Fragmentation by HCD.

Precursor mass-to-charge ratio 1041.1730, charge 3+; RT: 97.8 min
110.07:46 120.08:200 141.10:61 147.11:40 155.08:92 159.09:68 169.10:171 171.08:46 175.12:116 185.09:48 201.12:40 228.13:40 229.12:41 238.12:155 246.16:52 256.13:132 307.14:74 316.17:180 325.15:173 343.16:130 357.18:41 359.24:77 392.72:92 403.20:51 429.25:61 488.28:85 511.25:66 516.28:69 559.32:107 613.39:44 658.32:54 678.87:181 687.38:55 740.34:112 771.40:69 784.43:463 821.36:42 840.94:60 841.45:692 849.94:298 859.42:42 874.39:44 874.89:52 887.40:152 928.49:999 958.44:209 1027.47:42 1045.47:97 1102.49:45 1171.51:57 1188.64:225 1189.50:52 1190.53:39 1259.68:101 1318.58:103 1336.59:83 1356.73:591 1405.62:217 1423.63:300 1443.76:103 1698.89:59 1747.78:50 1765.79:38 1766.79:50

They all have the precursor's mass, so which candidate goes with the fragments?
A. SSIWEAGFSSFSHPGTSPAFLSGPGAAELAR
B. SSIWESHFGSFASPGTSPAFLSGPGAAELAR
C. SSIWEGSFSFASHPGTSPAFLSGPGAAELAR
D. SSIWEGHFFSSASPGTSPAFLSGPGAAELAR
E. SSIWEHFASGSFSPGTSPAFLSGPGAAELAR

Final answer: E, SSIWEHFASGSFSPGTSPAFLSGPGAAELAR.

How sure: 98%
Peak assignments: 175.12 = y1 | 246.16 = y2 | 359.24 = y3 | 488.28 = y4 | 559.32 = y5 | 687.38 = y7 | 784.43 = y8 | 392.72 = y8^2+ | 841.45 = y9 | 928.49 = y10 | 1188.64 = y12 | 1259.68 = y13 | 1356.73 = y14 | 678.87 = y14^2+ | 1443.76 = y15 | 1698.89 = y18 | 849.94 = y18^2+ | 740.34 = b6 | 887.40 = b7 | 958.44 = b8 | 1045.47 = b9 | 1102.49 = b10 | 1336.59 = b12 | 1423.63 = b13 | 1765.79 = b17 | 840.94 = y18-18^2+ | 1027.47 = b9-18 | 1171.51 = b11-18 | 1318.58 = b12-18 | 1405.62 = b13-18 | 1747.78 = b17-18 | 874.39 = b17-18^2+ | 859.42 = a7 | 141.10 = int PA-28 | 155.08 = int PG | 169.10 = int PA | 185.09 = int SP | 201.12 = int SI | 238.12 = int PGT-18 | 256.13 = int PGT | 316.17 = int PAF | 343.16 = int SPGT | 357.18 = int TSPA | 403.20 = int SPAF | 429.25 = int PAFL | 511.25 = int PGTSPA | 516.28 = int PAFLS | 110.07 = immonium H | 120.08 = immonium F | 159.09 = immonium W | 874.89 = b17-18^2+ iso1 | 1766.79 = b17 iso1